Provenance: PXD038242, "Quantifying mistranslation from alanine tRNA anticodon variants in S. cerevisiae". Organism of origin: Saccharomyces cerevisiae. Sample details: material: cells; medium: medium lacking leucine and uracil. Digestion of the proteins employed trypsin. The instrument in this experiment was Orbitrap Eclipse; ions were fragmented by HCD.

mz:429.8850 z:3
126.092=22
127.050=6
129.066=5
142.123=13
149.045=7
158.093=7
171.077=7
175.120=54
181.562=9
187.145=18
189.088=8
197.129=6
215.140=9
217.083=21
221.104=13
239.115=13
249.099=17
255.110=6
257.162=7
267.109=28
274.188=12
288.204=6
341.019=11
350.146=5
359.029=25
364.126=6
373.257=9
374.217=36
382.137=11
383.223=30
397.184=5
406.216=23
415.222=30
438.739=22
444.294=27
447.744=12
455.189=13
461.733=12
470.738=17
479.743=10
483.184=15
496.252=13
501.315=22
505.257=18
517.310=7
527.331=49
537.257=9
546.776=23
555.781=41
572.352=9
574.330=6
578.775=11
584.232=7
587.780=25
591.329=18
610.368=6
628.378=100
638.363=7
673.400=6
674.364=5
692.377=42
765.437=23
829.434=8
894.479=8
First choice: ITDEHTM[+15.9949]AVVR
Estimated confidence: confident
Modified residues: oxidation on M7; Precursor error: +3.3 ppm; Matched intensity: 61%; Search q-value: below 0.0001; Protein's organism: Saccharomyces cerevisiae; Measured neutral mass: 1286.633 Da; Order taken from the database: none
Marked peaks: y1 (175.120), y2 (274.188), y3 (373.257), y4 (444.294), y5 (591.329), y6 (692.377), y7 (829.434), y7++ (415.222), y8++ (479.743), y9++ (537.257), y10++ (587.780), b2 (215.140), y1-NH3 (158.093), y2-NH3 (257.162), y5-CH4SO (527.331), y6-CH4SO (628.378), y6-H2O (674.364), y7-CH4SO (765.437), y7-CH4SO++ (383.223), y7-H2O++ (406.216), y8-CH4SO (894.479), y8-CH4SO++ (447.744), y8-H2O++ (470.738), y9-CH4SO++ (505.257), y10-CH4SO++ (555.781), y10-H2O++ (578.775), b2-H2O (197.129), a2 (187.145), DEH-H2O internal (364.126), DEH internal (382.137), TDEH internal (483.184)